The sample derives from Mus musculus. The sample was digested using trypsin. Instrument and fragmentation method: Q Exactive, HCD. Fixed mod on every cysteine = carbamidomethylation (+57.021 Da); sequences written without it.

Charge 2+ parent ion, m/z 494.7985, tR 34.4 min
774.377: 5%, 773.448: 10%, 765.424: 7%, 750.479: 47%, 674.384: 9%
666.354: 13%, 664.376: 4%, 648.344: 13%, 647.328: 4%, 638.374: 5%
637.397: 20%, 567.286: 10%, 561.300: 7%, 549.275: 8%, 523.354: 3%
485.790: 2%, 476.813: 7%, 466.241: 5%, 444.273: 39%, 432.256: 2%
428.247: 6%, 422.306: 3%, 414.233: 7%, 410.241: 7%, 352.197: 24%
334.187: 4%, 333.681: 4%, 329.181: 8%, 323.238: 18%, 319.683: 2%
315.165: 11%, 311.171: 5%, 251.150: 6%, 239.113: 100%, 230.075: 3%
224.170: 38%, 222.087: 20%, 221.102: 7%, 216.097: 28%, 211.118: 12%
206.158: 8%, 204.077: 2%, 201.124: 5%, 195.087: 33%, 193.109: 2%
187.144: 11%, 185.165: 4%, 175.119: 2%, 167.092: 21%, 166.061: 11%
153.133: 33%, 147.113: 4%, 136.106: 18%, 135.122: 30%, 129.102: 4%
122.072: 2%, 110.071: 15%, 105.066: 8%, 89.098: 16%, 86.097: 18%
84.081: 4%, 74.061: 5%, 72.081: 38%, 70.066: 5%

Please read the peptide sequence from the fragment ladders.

In neutral form, the 2+ precursor at m/z 494.7985 has a mass of 987.582 Da.

y ions read from the C-terminal end; the starting point is water plus a proton (19.018):
y1 153.133: +134.115 = K(+6.02)
y2 224.170: +71.037 = A
y3 323.238: +99.068 = V
y4 422.306: +99.068 = V
y5 523.354: +101.048 = T
y6 637.397: +114.043 = N
y7 750.479: +113.082 = L/I
Taking the last y ion from MH+ leaves 238.11 = possibly H + T

b series, reading in from the N-terminus, initial value a proton (1.007):
b2 239.113: +238.106 = possibly H + T
b3 352.197: +113.084 = L/I
b4 466.241: +114.044 = N
b5 567.286: +101.045 = T
b6 666.354: +99.068 = V
b7 765.424: +99.070 = V
End of the b ladder to MH+ - H2O: 205.16 = residues left unassigned

Result: [gap 238.106]LNTVVAK[+6.0201], incomplete where a mass is shown. L is written for L/I.

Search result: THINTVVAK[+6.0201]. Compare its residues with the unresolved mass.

The gap of 238.106 is TH, calculated 238.107.
Calculated mass 987.581 Da; observed 987.582 Da.

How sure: firm
Annotation:
72.08	V immonium
74.06	a1
86.10	L/I immonium
110.07	H immonium
135.12	y1-H2O
136.11	y1-NH3
153.13	y1
201.12	int. TV
206.16	y2-H2O
211.12	a2
216.10	int. NT
221.10	b2-H2O
224.17	y2
239.11	b2
251.15	int. HI
311.17	int. INT-H2O
315.17	int. NTV
323.24	y3
329.18	int. INT
333.68	b6++
334.19	b3-H2O
352.20	b3
414.23	int. NTVV
422.31	y4
428.25	int. INTV
444.27	y8++
466.24	b4
485.79	prec-H2O++
523.35	y5
549.28	b5-H2O
567.29	b5
637.40	y6
648.34	b6-H2O
666.35	b6
750.48	y7
765.42	b7